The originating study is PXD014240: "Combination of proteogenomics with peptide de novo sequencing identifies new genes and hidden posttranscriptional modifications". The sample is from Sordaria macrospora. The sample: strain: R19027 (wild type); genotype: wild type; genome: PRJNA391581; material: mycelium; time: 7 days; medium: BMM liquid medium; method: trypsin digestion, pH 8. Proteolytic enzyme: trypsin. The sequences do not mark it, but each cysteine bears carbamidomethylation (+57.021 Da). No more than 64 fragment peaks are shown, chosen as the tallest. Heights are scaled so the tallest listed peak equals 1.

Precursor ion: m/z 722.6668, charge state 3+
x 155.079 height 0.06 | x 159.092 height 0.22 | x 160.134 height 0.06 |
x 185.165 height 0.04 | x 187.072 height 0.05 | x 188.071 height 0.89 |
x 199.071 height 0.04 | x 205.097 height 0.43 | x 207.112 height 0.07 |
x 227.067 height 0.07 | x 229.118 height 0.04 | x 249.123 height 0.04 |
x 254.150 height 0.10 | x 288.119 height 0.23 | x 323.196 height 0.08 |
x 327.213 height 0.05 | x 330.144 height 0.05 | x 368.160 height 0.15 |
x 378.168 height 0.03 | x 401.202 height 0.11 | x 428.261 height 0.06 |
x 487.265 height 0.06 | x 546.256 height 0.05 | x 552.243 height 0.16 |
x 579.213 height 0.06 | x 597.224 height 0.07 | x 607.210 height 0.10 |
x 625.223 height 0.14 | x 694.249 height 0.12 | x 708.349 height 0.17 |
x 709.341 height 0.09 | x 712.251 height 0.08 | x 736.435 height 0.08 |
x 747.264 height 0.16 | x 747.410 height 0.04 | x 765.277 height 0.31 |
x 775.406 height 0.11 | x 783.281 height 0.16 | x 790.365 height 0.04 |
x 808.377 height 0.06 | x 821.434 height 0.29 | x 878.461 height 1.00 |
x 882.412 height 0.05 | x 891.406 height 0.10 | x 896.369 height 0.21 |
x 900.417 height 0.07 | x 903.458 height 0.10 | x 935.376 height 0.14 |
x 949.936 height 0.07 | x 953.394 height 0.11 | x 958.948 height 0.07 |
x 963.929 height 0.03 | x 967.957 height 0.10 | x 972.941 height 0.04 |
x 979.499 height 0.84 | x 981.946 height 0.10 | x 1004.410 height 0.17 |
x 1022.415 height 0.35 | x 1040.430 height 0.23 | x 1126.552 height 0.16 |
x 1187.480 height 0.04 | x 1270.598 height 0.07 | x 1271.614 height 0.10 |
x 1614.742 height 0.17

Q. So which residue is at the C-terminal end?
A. W, tryptophan.

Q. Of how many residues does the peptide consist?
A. 20 amino acid residues.

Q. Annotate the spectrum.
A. 205.10 -> y_1+; 368.16 -> y_2+; 552.24 -> y_4+; 708.35 -> y_5+; 821.43 -> y_6+; 878.46 -> y_7+; 979.50 -> y_8+; 1126.55 -> y_9+; 1270.60 -> y_11+; 625.22 -> b_6+; 712.25 -> b_7+; 783.28 -> b_8+; 896.37 -> b_9+; 953.39 -> b_10+; 1040.43 -> b_11+; 1187.48 -> b_12+; 1614.74 -> b_16+; 227.07 -> b_2-H2O+; 607.21 -> b_6-H2O+; 694.25 -> b_7-H2O+; 765.28 -> b_8-H2O+; 935.38 -> b_10-H2O+; 1022.42 -> b_11-H2O+; 891.41 -> b_18-NH3++; 972.94 -> b_19-NH3++; 597.22 -> a_6+; 187.07 -> GE internal; 249.12 -> FT internal; 327.21 -> GLR internal; 428.26 -> TGLR internal; 159.09 -> imm(W)

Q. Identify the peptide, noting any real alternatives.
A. EDGEGHSALGSFTGLRPSYW
Reliability: 99%

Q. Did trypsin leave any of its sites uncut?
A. No missed cleavages.

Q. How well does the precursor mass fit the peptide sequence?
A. The theoretical value, m/z 722.6677, yields a relative error of -1.3 ppm.

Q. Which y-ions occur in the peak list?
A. y1, y2, y4, y5, y6, y7, y8, y9 and y11.

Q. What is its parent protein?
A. Uncharacterized protein (SMACR_05922, A0A8S9A0C2), residues 1034 to 1053.